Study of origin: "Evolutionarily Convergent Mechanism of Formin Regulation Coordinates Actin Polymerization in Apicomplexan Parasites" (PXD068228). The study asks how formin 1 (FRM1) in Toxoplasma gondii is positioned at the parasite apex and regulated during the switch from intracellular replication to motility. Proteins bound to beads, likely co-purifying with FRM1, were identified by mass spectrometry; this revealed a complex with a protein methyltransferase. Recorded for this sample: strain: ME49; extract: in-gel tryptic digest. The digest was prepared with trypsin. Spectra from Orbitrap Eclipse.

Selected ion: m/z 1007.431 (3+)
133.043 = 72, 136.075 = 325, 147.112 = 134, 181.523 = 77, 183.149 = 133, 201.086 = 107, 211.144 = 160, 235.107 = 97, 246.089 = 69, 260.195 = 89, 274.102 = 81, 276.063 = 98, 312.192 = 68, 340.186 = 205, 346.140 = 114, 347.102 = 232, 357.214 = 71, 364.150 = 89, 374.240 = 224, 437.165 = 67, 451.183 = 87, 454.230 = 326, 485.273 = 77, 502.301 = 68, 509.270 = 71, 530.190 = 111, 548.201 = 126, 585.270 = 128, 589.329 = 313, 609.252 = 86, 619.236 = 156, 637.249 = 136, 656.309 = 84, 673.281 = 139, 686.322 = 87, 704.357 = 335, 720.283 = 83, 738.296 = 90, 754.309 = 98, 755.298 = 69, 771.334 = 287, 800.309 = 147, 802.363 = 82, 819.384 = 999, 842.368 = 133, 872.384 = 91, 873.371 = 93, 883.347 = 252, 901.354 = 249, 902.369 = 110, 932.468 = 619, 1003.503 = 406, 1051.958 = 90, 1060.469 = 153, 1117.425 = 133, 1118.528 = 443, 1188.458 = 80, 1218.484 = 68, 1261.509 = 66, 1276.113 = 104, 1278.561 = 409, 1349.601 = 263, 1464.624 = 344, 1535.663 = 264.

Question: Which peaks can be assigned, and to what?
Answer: 133.043 [C(cam) immonium]; 136.075 [Y immonium]; 147.112 [y1]; 183.149 [internal PL-CO]; 201.086 [b2]; 211.144 [internal PL]; 235.107 [internal AY]; 246.089 [internal NM]; 260.195 [y2]; 274.102 [internal SDA]; 276.063 [internal C[Carbamidomethyl]D]; 312.192 [internal TPL]; 340.186 [internal PLE]; 346.140 [b3-H2O]; 347.102 [internal DAC[Carbamidomethyl]]; 357.214 [y3-NH3]; 364.150 [b3]; 374.240 [y3]; 437.165 [internal AYSD]; 451.183 [b4]; 454.230 [internal PLEN]; 485.273 [y4-NH3]; 502.301 [y4]; 548.201 [b5-H2O]; 585.270 [internal PLENM]; 589.329 [y5]; 609.252 [a6]; 619.236 [b6-H2O]; 637.249 [b6]; 656.309 [internal PLENMA]; 704.357 [y6]; 800.309 [b7]; 802.363 [y7-NH3]; 819.384 [y7]; 883.347 [b8-H2O]; 901.354 [b8]; 932.468 [y8]; 1003.503 [y9]; 1051.958 [y19-NH3++]; 1060.469 [y19++]; 1118.528 [y10]; 1278.561 [y11]; 1349.601 [y12]; 1464.624 [y13]; 1535.663 [y14]

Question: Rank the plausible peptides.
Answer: EAYSDAYTPLENMADAC[Carbamidomethyl]DAIDDSQNLK, probability 0.99

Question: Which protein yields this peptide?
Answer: Formin FRM1 (FRM1, S8F5G6), residues 4761 to 4787.

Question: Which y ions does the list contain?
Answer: y1, y2, y3, y4, y5, y6, y7, y8, y9, y10, y11, y12, y13, y14 and y19.